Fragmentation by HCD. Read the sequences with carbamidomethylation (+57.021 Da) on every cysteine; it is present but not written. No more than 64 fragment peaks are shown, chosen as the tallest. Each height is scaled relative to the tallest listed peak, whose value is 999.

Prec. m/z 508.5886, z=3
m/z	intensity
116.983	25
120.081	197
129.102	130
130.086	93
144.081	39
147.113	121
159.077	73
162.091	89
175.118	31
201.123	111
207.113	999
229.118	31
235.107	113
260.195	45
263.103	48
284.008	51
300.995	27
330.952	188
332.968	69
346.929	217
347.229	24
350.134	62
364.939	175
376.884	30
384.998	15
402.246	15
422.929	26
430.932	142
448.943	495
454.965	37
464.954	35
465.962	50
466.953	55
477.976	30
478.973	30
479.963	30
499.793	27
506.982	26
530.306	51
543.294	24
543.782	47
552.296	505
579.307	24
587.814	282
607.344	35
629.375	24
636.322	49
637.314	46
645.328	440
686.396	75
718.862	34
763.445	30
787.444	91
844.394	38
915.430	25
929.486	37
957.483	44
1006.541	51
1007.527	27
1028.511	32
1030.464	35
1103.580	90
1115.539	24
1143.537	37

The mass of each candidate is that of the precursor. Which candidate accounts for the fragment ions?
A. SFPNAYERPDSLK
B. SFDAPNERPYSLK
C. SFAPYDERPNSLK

B, namely SFDAPNERPYSLK. The number of matched b and y ions is 7 for A, 12 for B and 6 for C.

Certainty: firm
What each peak is:
mz,ion
120.08,Imm-F
129.10,y1-H2O
130.09,y1-NH3
147.11,y1
201.12,internal SL
207.11,a2
235.11,b2
260.20,y2
263.10,internal FD
347.23,y3
350.13,b3
543.29,y9-H2O^2
543.78,y9-NH3^2
552.30,y9^2
579.31,y10-NH3^2
587.81,y10^2
607.34,y5
636.32,y11-H2O^2
645.33,y11^2
718.86,y12^2
763.45,y6
1103.58,y9